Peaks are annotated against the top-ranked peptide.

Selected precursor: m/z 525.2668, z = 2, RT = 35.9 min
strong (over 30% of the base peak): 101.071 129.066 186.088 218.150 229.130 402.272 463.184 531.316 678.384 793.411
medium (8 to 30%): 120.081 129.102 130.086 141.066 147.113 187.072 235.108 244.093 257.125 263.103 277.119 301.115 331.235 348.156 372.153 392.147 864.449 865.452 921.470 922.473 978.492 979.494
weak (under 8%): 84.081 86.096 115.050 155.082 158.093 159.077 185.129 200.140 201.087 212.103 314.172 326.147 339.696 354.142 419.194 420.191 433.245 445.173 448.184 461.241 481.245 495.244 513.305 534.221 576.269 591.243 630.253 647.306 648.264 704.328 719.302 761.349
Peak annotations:
  186.088 b3
  129.066 b2
  793.411 y7
  218.150 y2
  678.384 y6
  101.071 a2
  463.184 int. ADFE
  229.130 a4
  402.272 y4
  531.316 y5
  147.113 y1
  331.235 y3
  921.470 y9
  392.147 int. DFE
  348.156 int. FEA
  978.492 y10
  244.093 int. GAD
  301.115 int. GGAD
  120.081 imm. F
  129.102 y1-H2O
  257.125 b4
  865.452 y8 isotope
  864.449 y8
  235.108 int. DF-CO
  263.103 int. DF
  130.086 y1-NH3
  277.119 int. FE
  187.072 int. AD
  372.153 b5
  86.096 imm. L/I
  115.050 int. GG
  354.142 b5-H2O
  200.140 y2-H2O
  648.264 b7
  201.087 int. EA
  461.241 y9²⁺
  158.093 a3
  84.081 imm. K-NH3
  314.172 int. EAI
  513.305 y5-H2O
  159.077 int. AD-CO
  185.129 int. AI
  630.253 b7-H2O
  339.696 y6²⁺
  719.302 b8
Peptide candidates:
1. AGGADFEAIAK (very high)
Calculated monoisotopic mass: 1048.5189 Da
Error: +0.1 ppm
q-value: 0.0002
Precursor neutral mass: 1048.519 Da
Peptide ends: one end was not made by the enzyme
Stretches of unproven order: none

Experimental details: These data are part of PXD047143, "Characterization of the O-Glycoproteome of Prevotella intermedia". Sampled organism(s): Prevotella intermedia ATCC 25611 = DSM 20706. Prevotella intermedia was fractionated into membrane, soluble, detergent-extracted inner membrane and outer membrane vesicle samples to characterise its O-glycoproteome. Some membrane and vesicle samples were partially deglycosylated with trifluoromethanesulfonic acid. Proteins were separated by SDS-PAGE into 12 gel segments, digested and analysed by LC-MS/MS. Experimental condition: strain: ATCC 25611. Digest: trypsin. For these measurements the instrument was Orbitrap Fusion Lumos.